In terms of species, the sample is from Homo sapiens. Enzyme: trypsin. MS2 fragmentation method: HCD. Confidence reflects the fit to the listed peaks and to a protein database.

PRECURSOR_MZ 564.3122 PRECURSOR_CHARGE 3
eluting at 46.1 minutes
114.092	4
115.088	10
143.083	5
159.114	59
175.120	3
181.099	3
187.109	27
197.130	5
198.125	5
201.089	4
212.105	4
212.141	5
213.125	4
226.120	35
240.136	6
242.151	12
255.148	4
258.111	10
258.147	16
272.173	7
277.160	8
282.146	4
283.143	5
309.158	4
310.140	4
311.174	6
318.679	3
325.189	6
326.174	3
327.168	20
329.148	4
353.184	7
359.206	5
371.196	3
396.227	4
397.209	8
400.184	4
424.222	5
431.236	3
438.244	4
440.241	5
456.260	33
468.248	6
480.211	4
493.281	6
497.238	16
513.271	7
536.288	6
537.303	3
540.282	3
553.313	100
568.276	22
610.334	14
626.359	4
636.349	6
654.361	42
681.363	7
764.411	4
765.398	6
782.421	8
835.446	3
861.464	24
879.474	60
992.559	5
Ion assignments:
m/z 175.120: y1 +R
m/z 272.173: y2 +P
m/z 359.206: y3 +S
m/z 456.260: y4 +P
m/z 553.313: y5 +P
m/z 277.160: y5 2+
m/z 654.361: y6 +T
m/z 782.421: y7 +Q
m/z 879.474: y8 +P
m/z 440.241: y8 2+
m/z 992.559: y9 +L
m/z 187.109: b2 +SV
m/z 258.147: b3 +A
m/z 255.148: y2-NH3
m/z 536.288: y5-NH3
m/z 636.349: y6-H2O
m/z 318.679: y6-H2O 2+
m/z 764.411: y7-H2O
m/z 765.398: y7-NH3
m/z 861.464: y8-H2O
m/z 431.236: y8-H2O 2+
m/z 240.136: b3-H2O
m/z 311.174: b4-H2O
m/z 497.238: b6-H2O
m/z 568.276: b7-H2O
m/z 681.363: b8-H2O
m/z 159.114: a2
m/z 115.088: internal-AA-CO
m/z 143.083: internal-AA
m/z 198.125: internal-PQ-CO
m/z 201.089: internal-AE
m/z 226.120: internal-PQ
m/z 242.151: internal-VAA
m/z 258.111: internal-AEG
m/z 282.146: internal-PPS
m/z 309.158: internal-PQT-H2O
m/z 327.168: internal-PQT
m/z 329.148: internal-AAEG
m/z 371.196: internal-VAAE
m/z 424.222: internal-PQTP
Rank 1: SVAAEGALLPQTPPSPR (0.99)
Modifications: none; Formula: C74H123N21O24; Share of listed intensity explained: 83%; Backbone bonds with an ion: 11 of 16; Taxon: Homo sapiens